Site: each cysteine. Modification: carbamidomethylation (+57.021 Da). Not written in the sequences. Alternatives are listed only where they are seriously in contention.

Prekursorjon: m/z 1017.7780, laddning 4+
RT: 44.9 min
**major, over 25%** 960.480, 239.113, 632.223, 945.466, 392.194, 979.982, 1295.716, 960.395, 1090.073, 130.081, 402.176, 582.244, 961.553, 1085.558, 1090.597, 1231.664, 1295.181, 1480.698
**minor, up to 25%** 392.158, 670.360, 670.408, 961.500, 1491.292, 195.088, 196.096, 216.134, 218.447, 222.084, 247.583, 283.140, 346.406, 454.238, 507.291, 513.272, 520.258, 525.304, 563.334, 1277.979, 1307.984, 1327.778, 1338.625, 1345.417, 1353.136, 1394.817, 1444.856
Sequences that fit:
1. THYDDLQSKPFFPSLLSYMLSGPVLATVWEGKDVVK	60%
Assigned peaks:
239.11: b2+
632.22: b5+
945.47: b16++
392.19: int(PFF)
979.98: b17-H2O++
960.40: b8+
1090.07: y20++
402.18: b3+
1231.66: y11+
1295.18: y24++
1307.98: b35+++

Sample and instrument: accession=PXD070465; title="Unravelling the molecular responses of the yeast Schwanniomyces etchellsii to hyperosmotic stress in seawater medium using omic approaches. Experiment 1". Conditions of this sample: organism: Schwanniomyces etchellsii; strain: CECT 11406; material: yeast cells. Proteins were cut into peptides with trypsin. What were the spectra measured on? TripleTOF 6600+.